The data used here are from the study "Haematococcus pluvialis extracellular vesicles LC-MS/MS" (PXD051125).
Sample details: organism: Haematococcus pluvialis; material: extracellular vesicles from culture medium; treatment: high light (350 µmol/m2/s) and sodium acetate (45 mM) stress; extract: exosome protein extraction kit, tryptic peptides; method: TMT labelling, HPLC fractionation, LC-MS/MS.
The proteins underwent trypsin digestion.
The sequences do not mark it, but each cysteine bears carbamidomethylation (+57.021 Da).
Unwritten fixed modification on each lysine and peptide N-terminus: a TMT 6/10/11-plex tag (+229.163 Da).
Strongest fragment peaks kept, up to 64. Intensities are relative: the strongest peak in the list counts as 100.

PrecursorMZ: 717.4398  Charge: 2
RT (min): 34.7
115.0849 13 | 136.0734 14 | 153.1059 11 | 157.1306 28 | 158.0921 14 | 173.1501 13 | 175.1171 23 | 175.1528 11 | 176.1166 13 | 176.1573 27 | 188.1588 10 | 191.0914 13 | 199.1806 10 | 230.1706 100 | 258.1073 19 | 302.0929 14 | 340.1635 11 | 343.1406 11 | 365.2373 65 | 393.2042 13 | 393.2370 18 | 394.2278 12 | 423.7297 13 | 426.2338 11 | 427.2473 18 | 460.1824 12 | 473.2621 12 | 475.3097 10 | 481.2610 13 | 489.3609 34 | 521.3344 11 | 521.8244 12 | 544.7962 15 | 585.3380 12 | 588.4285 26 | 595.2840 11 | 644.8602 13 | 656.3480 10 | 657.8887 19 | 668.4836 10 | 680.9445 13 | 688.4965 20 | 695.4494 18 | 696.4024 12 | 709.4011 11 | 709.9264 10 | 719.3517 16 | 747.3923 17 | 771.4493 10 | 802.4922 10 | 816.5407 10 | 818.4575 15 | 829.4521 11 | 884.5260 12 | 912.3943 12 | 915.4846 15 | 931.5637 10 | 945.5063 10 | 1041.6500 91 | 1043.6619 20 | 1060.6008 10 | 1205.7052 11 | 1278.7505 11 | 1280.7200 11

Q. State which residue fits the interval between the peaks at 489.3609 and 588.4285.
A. The step is 99.0676; valine (V) has residue mass 99.0684 and matches it.

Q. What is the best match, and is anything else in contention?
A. YPQEVVLK
Reliability: 95%

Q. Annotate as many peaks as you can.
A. imm Y = 136.0734 | intact tag = 230.1706 | a1 = 365.2373 | b1 = 393.2370 | y2 = 489.3609 | y7²⁺ = 521.3344 | y3 = 588.4285 | b4 = 747.3923 | y5 = 816.5407 | b6 = 945.5063 | y7 = 1041.6500

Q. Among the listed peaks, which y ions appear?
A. y2, y3, y5 and y7.

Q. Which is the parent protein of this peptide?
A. TOG domain-containing protein (HaLaN_20241, A0A699ZNH5, Haematococcus lacustris), residues 47 to 54.